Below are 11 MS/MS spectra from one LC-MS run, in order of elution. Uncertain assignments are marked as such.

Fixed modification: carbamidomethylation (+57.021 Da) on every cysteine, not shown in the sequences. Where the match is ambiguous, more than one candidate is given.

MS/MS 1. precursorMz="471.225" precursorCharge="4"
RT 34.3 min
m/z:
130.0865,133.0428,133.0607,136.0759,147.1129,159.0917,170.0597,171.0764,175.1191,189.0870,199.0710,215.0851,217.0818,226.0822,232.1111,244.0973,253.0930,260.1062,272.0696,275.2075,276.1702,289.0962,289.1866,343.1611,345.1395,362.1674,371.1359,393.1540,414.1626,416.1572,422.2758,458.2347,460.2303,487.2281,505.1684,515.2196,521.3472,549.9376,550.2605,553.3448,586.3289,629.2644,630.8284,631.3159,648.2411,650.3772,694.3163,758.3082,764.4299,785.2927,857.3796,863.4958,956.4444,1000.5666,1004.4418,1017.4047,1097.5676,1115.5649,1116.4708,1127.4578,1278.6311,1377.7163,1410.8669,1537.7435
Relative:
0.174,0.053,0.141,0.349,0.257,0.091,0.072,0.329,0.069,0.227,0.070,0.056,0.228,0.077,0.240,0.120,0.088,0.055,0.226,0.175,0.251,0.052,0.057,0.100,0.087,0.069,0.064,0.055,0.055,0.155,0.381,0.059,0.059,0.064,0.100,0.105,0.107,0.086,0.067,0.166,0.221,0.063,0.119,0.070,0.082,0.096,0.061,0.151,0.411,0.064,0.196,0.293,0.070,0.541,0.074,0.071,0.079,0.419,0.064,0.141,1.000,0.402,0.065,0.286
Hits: {"TN[Deamidated]QCVYDHVNEVFKK": "95%"}
Share of listed intensity explained: 62%
Protein's organism: Sordaria macrospora
Peak assignments:
  130.0865 y1-NH3+
  133.0428 immonium C(cam)
  136.0759 immonium Y
  147.1129 y1+
  189.0870 a2+
  199.0710 b2-H2O+
  217.0818 b2+
  232.1111 internal-CV-CO
  253.0930 internal-DH
  260.1062 internal-CV
  275.2075 y2+
  276.1702 internal-FK
  289.0962 internal-QC
  343.1611 internal-VNE
  345.1395 b3+
  416.1572 internal-YDH
  422.2758 y3+
  505.1684 b4+
  521.3472 y4+
  630.8284 y10-H2O++
  631.3159 y10-NH3++
  764.4299 y6+
  863.4958 y7+
  1000.5666 y8+
  1097.5676 y9-H2O+
  1278.6311 y10+
  1377.7163 y11+
  1537.7435 y12+

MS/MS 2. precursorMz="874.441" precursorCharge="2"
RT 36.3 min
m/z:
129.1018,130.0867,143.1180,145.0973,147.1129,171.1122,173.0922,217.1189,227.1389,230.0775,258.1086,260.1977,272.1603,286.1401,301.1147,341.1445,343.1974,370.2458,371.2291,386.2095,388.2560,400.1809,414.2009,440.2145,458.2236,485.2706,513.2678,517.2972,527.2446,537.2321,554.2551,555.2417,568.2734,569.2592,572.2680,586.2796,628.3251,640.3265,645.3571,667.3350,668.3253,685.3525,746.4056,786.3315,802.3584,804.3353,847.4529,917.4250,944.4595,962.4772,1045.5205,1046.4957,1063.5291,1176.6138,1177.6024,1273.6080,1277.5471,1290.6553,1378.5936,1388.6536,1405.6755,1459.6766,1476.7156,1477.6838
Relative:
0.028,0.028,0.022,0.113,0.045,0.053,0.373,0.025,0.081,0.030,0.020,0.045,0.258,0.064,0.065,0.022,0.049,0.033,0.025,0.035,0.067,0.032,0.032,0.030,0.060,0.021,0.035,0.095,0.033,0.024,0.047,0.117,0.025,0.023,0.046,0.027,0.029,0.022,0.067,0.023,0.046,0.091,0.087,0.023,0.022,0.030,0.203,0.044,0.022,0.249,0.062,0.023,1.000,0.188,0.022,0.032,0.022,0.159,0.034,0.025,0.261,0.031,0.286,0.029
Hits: {"TAVADNITDTTQEQIK": "99%"}
Share of listed intensity explained: 87%
Protein's organism: Sordaria macrospora
Specificity: one end was not made by the enzyme
Peak assignments:
  129.1018 y1-H2O+
  130.0867 y1-NH3+
  143.1180 internal-AV-CO
  145.0973 a2+
  147.1129 y1+
  171.1122 internal-AV
  173.0922 b2+
  230.0775 internal-DN
  258.1086 internal-QE
  260.1977 y2+
  272.1603 b3+
  286.1401 internal-VAD
  301.1147 internal-ADN
  343.1974 b4+
  370.2458 y3-H2O+
  371.2291 y3-NH3+
  388.2560 y3+
  400.1809 internal-VADN
  414.2009 internal-ADNI
  440.2145 b5-H2O+
  458.2236 b5+
  517.2972 y4+
  554.2551 b6-H2O+
  555.2417 b6-NH3+
  572.2680 b6+
  628.3251 y5-NH3+
  645.3571 y5+
  667.3350 b7-H2O+
  668.3253 b7-NH3+
  685.3525 b7+
  746.4056 y6+
  847.4529 y7+
  962.4772 y8+
  1045.5205 y9-H2O+
  1046.4957 y9-NH3+
  1063.5291 y9+
  1176.6138 y10+
  1290.6553 y11+
  1388.6536 y12-NH3+
  1405.6755 y12+
  1476.7156 y13+

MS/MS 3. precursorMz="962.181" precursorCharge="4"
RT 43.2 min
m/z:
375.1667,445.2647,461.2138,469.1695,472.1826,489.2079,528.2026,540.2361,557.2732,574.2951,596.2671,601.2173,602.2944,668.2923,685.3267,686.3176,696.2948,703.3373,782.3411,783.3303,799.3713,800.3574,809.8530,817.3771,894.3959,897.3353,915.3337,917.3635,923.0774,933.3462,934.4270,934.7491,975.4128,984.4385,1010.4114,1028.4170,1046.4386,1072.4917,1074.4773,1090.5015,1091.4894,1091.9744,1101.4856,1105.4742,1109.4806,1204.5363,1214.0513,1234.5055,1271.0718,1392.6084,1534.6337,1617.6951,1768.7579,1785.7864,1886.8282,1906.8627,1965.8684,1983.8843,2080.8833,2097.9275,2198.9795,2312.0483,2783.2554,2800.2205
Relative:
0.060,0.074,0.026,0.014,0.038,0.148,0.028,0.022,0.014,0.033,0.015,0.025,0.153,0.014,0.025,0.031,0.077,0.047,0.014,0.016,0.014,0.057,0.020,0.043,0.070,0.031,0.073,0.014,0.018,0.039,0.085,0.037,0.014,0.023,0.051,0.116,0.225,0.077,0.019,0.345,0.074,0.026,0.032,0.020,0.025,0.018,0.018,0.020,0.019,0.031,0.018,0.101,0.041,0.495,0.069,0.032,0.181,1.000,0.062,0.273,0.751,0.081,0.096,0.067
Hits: {"AGGNGEDSSSAIPYNNITNPTPAPNSNN[Deamidated]GGGSGGTGDNRR": "40%", "AGGNGEDSSSAIPYNNITNPTPAPN[Deamidated]SNNGGGSGGTGDNRR": "30%", "AGGNGEDSSSAIPYNNITNPTPAPNSN[Deamidated]NGGGSGGTGDNRR": "20%", "something else": "10%"}
Too few site-determining ions to place the modification firmly.
Protein's organism: Sordaria macrospora
Peak assignments (first sequence):
  375.1667 internal-PYN
  445.2647 y3+
  469.1695 b6-NH3+
  489.2079 internal-PYNN
  528.2026 internal-PNSNN[Deamidated]
  601.2173 b7+
  602.2944 internal-PYNNI
  703.3373 internal-PYNNIT
  800.3574 y17-H2O++
  915.3337 b11-H2O+
  933.3462 b11+
  1028.4170 b12-H2O+
  1046.4386 b12+
  1072.4917 y12-H2O+
  1090.5015 y12+
  1091.4894 y23-NH3++
  1204.5363 y25-H2O++
  1534.6337 b16+
  1617.6951 y17+
  1768.7579 y19-NH3+
  1785.7864 y19+
  1886.8282 y20+
  1965.8684 y21-H2O+
  1983.8843 y21+
  2080.8833 y22-NH3+
  2097.9275 y22+
  2198.9795 y23+
  2312.0483 y24+
  2783.2554 y28-NH3+
  2800.2205 y28+

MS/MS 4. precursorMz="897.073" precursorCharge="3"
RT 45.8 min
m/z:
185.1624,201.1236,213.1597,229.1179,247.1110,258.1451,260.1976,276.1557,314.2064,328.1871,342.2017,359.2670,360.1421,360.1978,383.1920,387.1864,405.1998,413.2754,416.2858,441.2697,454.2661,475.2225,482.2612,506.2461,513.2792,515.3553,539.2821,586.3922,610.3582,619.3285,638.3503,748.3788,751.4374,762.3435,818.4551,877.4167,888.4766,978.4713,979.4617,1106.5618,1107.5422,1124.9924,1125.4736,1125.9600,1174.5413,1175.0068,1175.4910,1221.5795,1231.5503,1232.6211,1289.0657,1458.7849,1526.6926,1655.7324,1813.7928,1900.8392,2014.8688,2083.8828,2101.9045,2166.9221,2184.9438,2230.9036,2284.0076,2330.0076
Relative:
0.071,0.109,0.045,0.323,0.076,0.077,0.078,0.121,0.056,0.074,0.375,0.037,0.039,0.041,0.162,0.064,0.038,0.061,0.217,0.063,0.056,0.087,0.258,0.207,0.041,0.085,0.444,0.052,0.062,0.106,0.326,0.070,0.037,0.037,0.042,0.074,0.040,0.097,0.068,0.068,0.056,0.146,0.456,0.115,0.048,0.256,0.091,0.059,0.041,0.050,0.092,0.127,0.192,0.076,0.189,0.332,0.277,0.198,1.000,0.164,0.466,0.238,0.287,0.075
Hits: {"IDIVM[Oxidation]SNSGTESW[Dioxidation]DKTEEITEEK": "90%"}
Share of listed intensity explained: 63%
Protein's organism: Sordaria macrospora
Peak assignments:
  201.1236 a2+
  213.1597 internal-IV
  229.1179 b2+
  247.1110 internal-VM[Oxidation]
  258.1451 y2-H2O+
  276.1557 y2+
  314.2064 a3+
  328.1871 internal-DIV
  342.2017 b3+
  360.1421 internal-TEE
  360.1978 internal-IVM[Oxidation]
  387.1864 y3-H2O+
  405.1998 y3+
  413.2754 a4+
  441.2697 b4+
  475.2225 internal-DIVM[Oxidation]
  506.2461 y4+
  619.3285 y5+
  748.3788 y6+
  877.4167 y7+
  978.4713 y8+
  1106.5618 y9+
  1124.9924 y19++
  1221.5795 y10+
  1526.6926 y12+
  1655.7324 y13+
  1813.7928 y15+
  1900.8392 y16+
  2014.8688 y17+
  2083.8828 y18-H2O+
  2101.9045 y18+
  2166.9221 b19-NH3+
  2184.9438 y19-CH4SO+
  2230.9036 y19-H2O+
  2284.0076 y20-CH4SO+
  2330.0076 y20-H2O+

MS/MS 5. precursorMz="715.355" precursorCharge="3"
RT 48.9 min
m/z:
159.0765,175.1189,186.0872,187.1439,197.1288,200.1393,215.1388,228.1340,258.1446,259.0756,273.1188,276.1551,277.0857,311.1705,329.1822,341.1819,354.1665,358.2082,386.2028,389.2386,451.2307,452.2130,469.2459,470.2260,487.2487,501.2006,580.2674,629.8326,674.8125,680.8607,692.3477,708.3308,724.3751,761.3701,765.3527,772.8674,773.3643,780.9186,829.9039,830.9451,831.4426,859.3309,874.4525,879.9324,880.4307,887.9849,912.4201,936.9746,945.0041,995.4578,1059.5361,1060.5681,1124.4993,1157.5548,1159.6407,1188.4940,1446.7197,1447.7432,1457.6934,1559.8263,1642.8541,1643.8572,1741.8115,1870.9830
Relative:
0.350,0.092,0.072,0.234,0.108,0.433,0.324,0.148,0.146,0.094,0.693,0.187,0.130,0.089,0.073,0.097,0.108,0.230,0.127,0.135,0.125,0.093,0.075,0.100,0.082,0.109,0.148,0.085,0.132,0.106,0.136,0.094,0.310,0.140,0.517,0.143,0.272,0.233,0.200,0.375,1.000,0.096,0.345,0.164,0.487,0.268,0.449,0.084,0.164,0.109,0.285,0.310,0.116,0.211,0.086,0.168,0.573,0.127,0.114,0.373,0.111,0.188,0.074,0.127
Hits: {"SANITISNSVGKLS[Phospho]SSEIEK": "95%"}
Share of listed intensity explained: 38%
Protein's organism: Sordaria macrospora
Peak assignments:
  159.0765 b2+
  258.1446 y2-H2O+
  273.1188 b3+
  276.1551 y2+
  311.1705 internal-NIT-H2O
  329.1822 internal-NIT
  358.2082 a4+
  386.2028 b4+
  389.2386 y3+
  469.2459 b5-H2O+
  470.2260 b5-NH3+
  487.2487 b5+
  692.3477 y6+
  761.3701 y7-H3PO4+
  772.8674 y14++
  830.9451 y16-H3PO4++
  859.3309 y7+
  874.4525 y8-H3PO4+
  879.9324 y16++
  1157.5548 y10+
  1446.7197 y14-H3PO4+
  1457.6934 y13+
  1559.8263 y15-H3PO4+
  1741.8115 y16-NH3+

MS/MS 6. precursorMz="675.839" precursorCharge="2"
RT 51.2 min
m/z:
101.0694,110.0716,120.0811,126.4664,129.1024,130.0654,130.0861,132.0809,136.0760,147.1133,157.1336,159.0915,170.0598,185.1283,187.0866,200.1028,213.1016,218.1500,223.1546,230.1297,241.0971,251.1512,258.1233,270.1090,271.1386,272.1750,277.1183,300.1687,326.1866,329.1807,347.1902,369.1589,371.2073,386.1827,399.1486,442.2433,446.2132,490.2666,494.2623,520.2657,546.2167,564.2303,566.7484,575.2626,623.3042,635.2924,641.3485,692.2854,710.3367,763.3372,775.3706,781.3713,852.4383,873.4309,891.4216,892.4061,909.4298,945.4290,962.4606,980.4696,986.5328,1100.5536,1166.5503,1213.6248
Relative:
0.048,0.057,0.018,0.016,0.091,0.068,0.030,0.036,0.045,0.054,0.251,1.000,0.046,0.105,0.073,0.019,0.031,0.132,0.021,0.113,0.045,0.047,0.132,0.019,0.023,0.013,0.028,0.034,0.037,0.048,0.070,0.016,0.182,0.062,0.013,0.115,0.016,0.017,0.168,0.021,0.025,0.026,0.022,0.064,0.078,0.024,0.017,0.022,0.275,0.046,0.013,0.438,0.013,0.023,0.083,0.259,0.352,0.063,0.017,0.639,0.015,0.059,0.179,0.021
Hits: {"ALWAQASEFEAK": "99%"}
Share of listed intensity explained: 84%
Protein's organism: Sordaria macrospora
Specificity: one end was not made by the enzyme
Peak assignments:
  101.0694 immonium Q
  120.0811 immonium F
  129.1024 y1-H2O+
  130.0861 y1-NH3+
  147.1133 y1+
  157.1336 a2+
  159.0915 immonium W
  185.1283 b2+
  200.1028 internal-AQ
  218.1500 y2+
  230.1297 internal-WA-CO
  258.1233 internal-WA
  271.1386 internal-AQA
  272.1750 internal-LW-CO
  277.1183 internal-EF
  300.1687 internal-LW
  329.1807 y3-H2O+
  347.1902 y3+
  371.2073 b3+
  386.1827 internal-WAQ
  442.2433 b4+
  446.2132 y8-H2O++
  494.2623 y4+
  575.2626 y10-NH3++
  623.3042 y5+
  641.3485 b6+
  710.3367 y6+
  781.3713 y7+
  891.4216 y8-H2O+
  892.4061 y8-NH3+
  909.4298 y8+
  962.4606 y9-H2O+
  980.4696 y9+
  1166.5503 y10+

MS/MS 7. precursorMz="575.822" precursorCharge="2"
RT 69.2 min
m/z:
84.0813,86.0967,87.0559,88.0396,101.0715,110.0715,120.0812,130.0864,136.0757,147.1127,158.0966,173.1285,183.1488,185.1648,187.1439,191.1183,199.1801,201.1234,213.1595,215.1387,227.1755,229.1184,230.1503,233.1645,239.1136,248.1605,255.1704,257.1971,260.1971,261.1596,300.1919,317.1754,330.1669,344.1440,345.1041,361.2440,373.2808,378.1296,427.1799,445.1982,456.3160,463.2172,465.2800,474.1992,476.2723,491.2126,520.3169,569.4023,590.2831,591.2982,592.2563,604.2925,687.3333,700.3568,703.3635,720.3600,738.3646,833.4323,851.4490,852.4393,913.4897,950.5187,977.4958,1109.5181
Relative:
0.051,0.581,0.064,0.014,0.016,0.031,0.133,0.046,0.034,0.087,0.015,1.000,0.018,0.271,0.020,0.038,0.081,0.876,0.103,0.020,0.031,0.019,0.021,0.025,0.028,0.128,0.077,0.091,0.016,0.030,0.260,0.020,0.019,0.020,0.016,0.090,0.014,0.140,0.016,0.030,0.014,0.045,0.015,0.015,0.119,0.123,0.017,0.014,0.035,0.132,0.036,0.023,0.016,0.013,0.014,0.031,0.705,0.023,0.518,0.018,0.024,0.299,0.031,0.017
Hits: {"SLVIFDDLTK": "99%"}
Share of listed intensity explained: 86%
Protein's organism: Sordaria macrospora
Specificity: one end was not made by the enzyme
Peak assignments:
  84.0813 immonium K-NH3
  86.0967 immonium L/I
  88.0396 immonium D
  120.0812 immonium F
  130.0864 y1-NH3+
  147.1127 y1+
  173.1285 a2+
  185.1648 internal-LV-CO
  187.1439 internal-LT-CO
  201.1234 b2+
  213.1595 internal-LV
  215.1387 internal-LT
  229.1184 internal-DL
  230.1503 y2-H2O+
  233.1645 internal-IF-CO
  248.1605 y2+
  261.1596 internal-IF
  300.1919 b3+
  330.1669 internal-DLT
  344.1440 internal-DDL
  361.2440 y3+
  378.1296 internal-FDD
  476.2723 y4+
  491.2126 internal-IFDD
  591.2982 y5+
  720.3600 y6-H2O+
  738.3646 y6+
  833.4323 y7-H2O+
  851.4490 y7+
  950.5187 y8+

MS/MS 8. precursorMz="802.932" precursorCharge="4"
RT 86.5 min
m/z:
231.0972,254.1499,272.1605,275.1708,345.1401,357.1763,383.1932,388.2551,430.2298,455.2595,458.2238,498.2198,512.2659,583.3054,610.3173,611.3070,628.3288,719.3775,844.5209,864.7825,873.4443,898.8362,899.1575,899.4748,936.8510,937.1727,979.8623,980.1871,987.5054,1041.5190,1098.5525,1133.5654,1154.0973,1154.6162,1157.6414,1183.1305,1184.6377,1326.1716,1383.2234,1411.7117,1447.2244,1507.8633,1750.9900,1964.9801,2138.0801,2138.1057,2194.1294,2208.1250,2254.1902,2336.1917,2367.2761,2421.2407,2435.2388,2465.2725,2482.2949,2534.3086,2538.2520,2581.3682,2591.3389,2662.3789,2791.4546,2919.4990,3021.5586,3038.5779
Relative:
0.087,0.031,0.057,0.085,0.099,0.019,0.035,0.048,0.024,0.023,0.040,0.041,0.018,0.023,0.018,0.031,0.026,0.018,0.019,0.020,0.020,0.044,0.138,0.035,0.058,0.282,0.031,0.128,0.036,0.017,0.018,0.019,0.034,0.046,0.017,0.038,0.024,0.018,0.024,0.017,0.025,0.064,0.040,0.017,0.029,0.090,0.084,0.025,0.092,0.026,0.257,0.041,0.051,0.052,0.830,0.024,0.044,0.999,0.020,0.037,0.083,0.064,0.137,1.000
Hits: {"AVTENLVDLVW[Dioxidation]GESRPPRPSEPVFLLGAK": "85%", "something else": "15%"}
Share of listed intensity explained: 76%
Protein's organism: Sordaria macrospora
Peak assignments:
  231.0972 internal-TE
  254.1499 b3-H2O+
  272.1605 b3+
  275.1708 y3+
  345.1401 internal-TEN
  357.1763 internal-ENL
  383.1932 b4-H2O+
  388.2551 y4+
  458.2238 internal-TENL
  498.2198 b5-NH3+
  610.3173 b6-H2O+
  611.3070 b6-NH3+
  628.3288 b6+
  844.5209 y8+
  898.8362 y24+++
  936.8510 y25+++
  979.8623 y26+++
  1157.6414 y11+
  1507.8633 y14+
  1750.9900 y16+
  2138.1057 y19-NH3+
  2254.1902 y20+
  2367.2761 y21+
  2465.2725 y22-NH3+
  2482.2949 y22+
  2581.3682 y23+
  2791.4546 y25-NH3+
  2919.4990 y26-H2O+
  3021.5586 y27-NH3+
  3038.5779 y27+

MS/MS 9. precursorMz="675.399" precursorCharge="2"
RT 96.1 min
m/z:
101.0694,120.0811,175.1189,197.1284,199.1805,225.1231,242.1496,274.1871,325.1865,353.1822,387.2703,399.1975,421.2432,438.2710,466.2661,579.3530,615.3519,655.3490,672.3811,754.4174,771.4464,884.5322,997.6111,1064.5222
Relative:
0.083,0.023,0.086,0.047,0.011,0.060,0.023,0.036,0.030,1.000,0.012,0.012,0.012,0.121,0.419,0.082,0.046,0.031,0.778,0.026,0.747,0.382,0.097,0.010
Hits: {"[Glu->pyro-Glu]-ELQLLVGNNIVR": "75%", "something else": "25%"}
Peak assignments:
  101.0694 immonium Q
  175.1189 y1+
  197.1284 a2+
  225.1231 b2+
  242.1496 internal-LQ
  274.1871 y2+
  325.1865 a3+
  353.1822 b3+
  387.2703 y3+
  399.1975 internal-GNNI
  438.2710 a4+
  466.2661 b4+
  579.3530 b5+
  615.3519 y5+
  655.3490 y6-NH3+
  672.3811 y6+
  754.4174 y7-NH3+
  771.4464 y7+
  884.5322 y8+
  997.6111 y9+

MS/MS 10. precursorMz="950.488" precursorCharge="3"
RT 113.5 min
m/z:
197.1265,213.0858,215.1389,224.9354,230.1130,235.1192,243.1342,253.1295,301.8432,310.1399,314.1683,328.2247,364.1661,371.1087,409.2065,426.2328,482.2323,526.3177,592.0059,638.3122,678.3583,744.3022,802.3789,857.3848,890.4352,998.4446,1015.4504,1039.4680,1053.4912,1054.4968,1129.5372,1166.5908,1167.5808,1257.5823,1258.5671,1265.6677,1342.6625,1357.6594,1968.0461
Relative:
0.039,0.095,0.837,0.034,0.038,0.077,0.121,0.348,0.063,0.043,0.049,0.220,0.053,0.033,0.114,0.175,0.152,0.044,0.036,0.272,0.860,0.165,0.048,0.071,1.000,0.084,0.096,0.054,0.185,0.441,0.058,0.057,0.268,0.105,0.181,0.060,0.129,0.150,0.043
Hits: {"TLIPTLSDDDLSALEVLYPDPVTQPH": "90%"}
Share of listed intensity explained: 72%
Protein's organism: Sordaria macrospora
Specificity: one end was not made by the enzyme
Peak assignments:
  197.1265 b2-H2O+
  213.0858 internal-PD
  215.1389 b2+
  230.1130 internal-TQ
  235.1192 y2-H2O+
  243.1342 internal-LE
  253.1295 y2+
  310.1399 internal-PDP
  314.1683 internal-ALE
  328.2247 b3+
  364.1661 y3-NH3+
  409.2065 internal-PDPV
  426.2328 internal-PVTQ
  482.2323 y4+
  526.3177 b5+
  638.3122 internal-PDPVTQ
  678.3583 y6+
  890.4352 y8+
  1053.4912 y9+
  1166.5908 y10+
  1265.6677 y11+
  1342.6625 b13+

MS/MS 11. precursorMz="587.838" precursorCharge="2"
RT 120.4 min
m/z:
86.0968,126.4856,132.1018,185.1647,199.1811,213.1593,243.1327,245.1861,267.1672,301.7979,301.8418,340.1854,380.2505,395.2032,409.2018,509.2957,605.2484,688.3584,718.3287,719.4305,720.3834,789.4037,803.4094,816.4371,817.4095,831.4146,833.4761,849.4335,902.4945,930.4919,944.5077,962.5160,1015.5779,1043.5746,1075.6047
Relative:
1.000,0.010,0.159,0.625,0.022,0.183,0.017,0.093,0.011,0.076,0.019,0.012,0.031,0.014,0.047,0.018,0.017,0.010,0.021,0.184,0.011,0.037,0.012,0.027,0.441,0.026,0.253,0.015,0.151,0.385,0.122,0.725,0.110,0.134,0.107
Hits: {"VIENPLELLL with a sodium ion in place of a proton (+21.982 Da); the site is not settled": "90%"}
Protein's organism: Sordaria macrospora
Peak assignments:
  86.0968 immonium L/I
  132.1018 y1+
  185.1647 a2+
  213.1593 b2+
  243.1327 internal-IE
  245.1861 y2+
  509.2957 y4+
  719.4305 y6+
  817.4095 b7+
  833.4761 y7+
  902.4945 a8+
  930.4919 b8+
  944.5077 y8-H2O+
  962.5160 y8+
  1015.5779 a9+
  1043.5746 b9+
  1075.6047 y9+

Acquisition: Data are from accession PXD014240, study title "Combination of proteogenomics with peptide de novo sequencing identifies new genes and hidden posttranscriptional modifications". The sample analysed here came from Sordaria macrospora. Experimental condition: strain: R19027 (wild type); genotype: wild type; genome: PRJNA391581; material: mycelium; time: 7 days; medium: BMM liquid medium; method: trypsin digestion, pH 8. Proteins were cut into peptides with trypsin.